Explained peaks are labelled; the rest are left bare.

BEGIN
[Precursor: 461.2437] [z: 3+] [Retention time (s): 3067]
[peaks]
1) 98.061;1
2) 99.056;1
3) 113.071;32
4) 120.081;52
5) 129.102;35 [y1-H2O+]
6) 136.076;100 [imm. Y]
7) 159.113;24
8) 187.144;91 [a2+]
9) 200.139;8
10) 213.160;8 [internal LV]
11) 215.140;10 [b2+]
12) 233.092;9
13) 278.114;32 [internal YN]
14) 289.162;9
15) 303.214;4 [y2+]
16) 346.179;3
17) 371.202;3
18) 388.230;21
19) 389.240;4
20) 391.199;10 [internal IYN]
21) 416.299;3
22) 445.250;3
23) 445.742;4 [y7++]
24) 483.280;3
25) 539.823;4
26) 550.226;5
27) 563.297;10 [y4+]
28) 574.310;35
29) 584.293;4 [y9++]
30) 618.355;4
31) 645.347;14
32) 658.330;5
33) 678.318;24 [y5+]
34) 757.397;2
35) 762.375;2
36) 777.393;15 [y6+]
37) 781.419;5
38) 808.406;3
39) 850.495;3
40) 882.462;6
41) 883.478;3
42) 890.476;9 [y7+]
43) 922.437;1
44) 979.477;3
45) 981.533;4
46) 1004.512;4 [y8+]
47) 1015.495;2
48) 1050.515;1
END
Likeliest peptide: TIYNLVDMERK, probability 99%
Theoretical neutral mass: 1380.7071 Da; Precursor mass error: +1.5 ppm; Share of listed intensity explained: 56%; Neutral mass: 1380.709 Da; Residues whose order the peaks leave open: T1-I2, M8-E9, R10-K11
Likely interfering peptide: GMAAAGNYAWVNR (3+), giving y2+ 289.162, y3+ 388.230, y4+ 574.310, y5+ 645.347, y6+ 808.406, y8+ 979.477, y9+ 1050.515

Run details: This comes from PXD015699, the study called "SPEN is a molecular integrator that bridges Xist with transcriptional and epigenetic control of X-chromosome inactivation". Organism: Mus musculus. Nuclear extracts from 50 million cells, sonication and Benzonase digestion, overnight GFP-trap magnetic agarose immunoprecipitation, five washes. Protein digestion was performed with trypsin. The mass spectrometer used was Q Exactive HF-X, with HCD as the fragmentation method.